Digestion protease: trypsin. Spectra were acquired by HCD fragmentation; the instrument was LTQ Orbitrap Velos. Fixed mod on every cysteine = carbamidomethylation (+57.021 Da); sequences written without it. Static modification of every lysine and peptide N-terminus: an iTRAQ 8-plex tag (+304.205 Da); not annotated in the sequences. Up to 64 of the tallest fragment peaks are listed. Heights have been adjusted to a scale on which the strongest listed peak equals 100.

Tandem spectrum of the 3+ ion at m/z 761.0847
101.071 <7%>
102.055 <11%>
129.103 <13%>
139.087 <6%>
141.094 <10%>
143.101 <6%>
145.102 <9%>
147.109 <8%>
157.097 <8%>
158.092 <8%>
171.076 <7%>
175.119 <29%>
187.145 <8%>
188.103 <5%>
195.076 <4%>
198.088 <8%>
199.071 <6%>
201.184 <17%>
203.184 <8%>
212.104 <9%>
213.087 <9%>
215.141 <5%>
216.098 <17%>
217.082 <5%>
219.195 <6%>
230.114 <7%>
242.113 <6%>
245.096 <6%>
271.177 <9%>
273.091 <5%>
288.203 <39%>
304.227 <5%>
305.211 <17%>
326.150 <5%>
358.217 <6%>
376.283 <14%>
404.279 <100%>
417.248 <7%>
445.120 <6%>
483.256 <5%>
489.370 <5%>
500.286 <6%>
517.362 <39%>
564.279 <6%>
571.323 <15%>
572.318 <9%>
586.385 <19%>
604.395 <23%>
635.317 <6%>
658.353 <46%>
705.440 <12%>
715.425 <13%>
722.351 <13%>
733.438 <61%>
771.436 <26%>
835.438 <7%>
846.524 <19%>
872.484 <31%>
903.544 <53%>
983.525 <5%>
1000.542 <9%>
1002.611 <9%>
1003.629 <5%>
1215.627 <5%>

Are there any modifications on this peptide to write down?
Yes, it carries oxidation on M15.

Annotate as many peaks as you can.
175.119 is y1 +R | 288.203 is y2 +I | 417.248 is y3 +E | 564.279 is y4 +M[Oxidation] | 635.317 is y5 +A | 722.351 is y6 +S | 835.438 is y7 +L | 404.279 is b1 +V | 517.362 is b2 +L | 604.395 is b3 +S | 733.438 is b4 +E | 846.524 is b5 +L | 903.544 is b6 +G | 1002.611 is b7 +V | 158.092 is y1-NH3 | 271.177 is y2-NH3 | 500.286 is y4-CH4SO | 571.323 is y5-CH4SO | 658.353 is y6-CH4SO | 771.436 is y7-CH4SO | 872.484 is y8-CH4SO | 1000.542 is y9-CH4SO | 1215.627 is y11-CH4SO | 586.385 is b3-H2O | 715.425 is b4-H2O | 376.283 is a1 | 489.370 is a2 | 705.440 is a4 | 129.103 is internal-GV-CO | 157.097 is internal-GV | 187.145 is internal-TL-CO | 188.103 is internal-NT-CO | 198.088 is internal-NT-H2O | 199.071 is internal-SE-H2O | 212.104 is internal-TQ-H2O | 215.141 is internal-TL | 216.098 is internal-NT | 217.082 is internal-SE | 230.114 is internal-TQ | 101.071 is imm(Q) | 102.055 is imm(E) | 305.211 is tag ion | 572.318 is y5-CH4SO iso1 | 1003.629 is b7 iso1

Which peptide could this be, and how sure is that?
VLSELGVNTQTLSAM[Oxidation]EIR (99%)

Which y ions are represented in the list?
y1, y2, y3, y4, y5, y6 and y7.

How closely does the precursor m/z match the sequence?
Calculation gives m/z 761.0840, hence an error of +0.9 ppm.

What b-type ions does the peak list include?
b1, b2, b3, b4, b5, b6 and b7.